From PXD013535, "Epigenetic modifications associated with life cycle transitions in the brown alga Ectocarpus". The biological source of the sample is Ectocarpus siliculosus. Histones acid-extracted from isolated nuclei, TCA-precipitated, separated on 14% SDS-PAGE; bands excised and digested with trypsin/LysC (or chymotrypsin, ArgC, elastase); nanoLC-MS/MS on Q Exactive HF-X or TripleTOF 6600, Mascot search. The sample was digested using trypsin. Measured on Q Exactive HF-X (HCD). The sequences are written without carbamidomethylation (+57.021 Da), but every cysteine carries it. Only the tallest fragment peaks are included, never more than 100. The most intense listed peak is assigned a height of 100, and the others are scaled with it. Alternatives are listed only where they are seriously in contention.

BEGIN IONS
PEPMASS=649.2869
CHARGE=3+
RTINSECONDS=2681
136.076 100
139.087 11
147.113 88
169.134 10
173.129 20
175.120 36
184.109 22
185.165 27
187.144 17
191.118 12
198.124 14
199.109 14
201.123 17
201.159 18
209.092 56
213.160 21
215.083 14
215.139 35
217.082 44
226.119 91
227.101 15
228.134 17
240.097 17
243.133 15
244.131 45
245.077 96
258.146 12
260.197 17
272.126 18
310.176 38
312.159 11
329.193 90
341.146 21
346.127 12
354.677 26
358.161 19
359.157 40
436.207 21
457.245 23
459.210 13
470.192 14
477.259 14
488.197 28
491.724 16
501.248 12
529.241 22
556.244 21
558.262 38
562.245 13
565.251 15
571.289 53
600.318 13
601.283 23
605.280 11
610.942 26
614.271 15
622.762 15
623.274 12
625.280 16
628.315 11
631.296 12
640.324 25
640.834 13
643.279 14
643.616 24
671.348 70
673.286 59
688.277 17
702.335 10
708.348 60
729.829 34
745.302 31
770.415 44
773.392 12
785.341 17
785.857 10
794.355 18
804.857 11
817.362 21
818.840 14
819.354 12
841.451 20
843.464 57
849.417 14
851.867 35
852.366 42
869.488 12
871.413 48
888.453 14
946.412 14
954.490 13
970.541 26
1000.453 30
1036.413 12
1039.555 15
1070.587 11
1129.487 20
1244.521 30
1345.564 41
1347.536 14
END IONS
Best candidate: DKDEITDEEYHNFYK 99%
Monoisotopic mass: 1944.8378 Da; Mass error: +0.6 ppm; Intensity explained: 60%; Bonds covered: 14 of 14; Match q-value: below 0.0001; Protein: Heat shock protein 90 (Hsp, D8LHY7); Taxon: Ectocarpus siliculosus
Identified fragments: 136.076: immonium Y; 147.113: y1; 187.144: IT-CO internal; 215.139: IT internal; 217.082: TD internal; 226.119: b2-H2O; 227.101: b2-NH3; 243.133: EI internal; 244.131: b2; 245.077: DE internal; 310.176: y2; 341.146: b3-H2O; 346.127: TDE internal; 354.677: y5++; 358.161: DEI internal; 359.157: b3; 436.207: y6++; 457.245: y3; 459.210: DEIT internal; 470.192: b4-H2O; 488.197: b4; 491.724: y7-H2O++; 556.244: y8-H2O++; 562.245: YHNF internal; 565.251: y8++; 571.289: y4; 601.283: b5; 610.942: y14+++; 622.762: y9++; 643.279: parent-H2O+++; 643.616: parent-NH3+++; 673.286: y10++; 688.277: b11++; 702.335: b6; 708.348: y5; 729.829: y11++; 745.302: b12++; 785.341: y12-H2O++; 794.355: y12++; 817.362: b7; 818.840: b13++; 851.867: y13++; 852.366: y13++ M+1; 871.413: y6; 946.412: b8; 1000.453: y7; 1129.487: y8; 1244.521: y9; 1345.564: y10